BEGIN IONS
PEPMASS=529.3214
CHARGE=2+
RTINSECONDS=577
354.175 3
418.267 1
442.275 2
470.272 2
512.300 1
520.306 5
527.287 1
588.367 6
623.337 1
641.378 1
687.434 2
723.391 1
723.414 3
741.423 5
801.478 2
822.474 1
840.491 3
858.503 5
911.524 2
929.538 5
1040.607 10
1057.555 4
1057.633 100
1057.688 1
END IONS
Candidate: KAGNVGLTVAK 0.99
Calculated mass: 1056.6291 Da
Matched intensity: 88%
Protein match: OmpA/MotB domain protein (Amuc_0682, B2UPY4)
Position in protein: 273-283
Neutral mass: 1056.628 Da
Peak labels: y4 = 418.267, y6 = 588.367, y7 = 687.434, y8 = 801.478, y9 = 858.503, y10 = 929.538, b5 = 470.272, b6 = 527.287, b8 = 741.423, b9 = 840.491, b10 = 911.524, b4-NH3 = 354.175, b8-H2O = 723.414, b9-H2O = 822.474, a5 = 442.275, prec-H2O 2+ = 520.306, prec = 1057.633

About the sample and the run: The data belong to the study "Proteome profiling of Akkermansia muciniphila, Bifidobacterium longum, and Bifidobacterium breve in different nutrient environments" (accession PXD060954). The analysed material came from Akkermansia muciniphila ATCC BAA-835. Sample conditions: strain: ATCC BAA-835; treatment: monoculture; medium: BHI base medium; material: cell pellet; time: 24 h. Digestion protease: trypsin. Instrument = timsTOF Pro.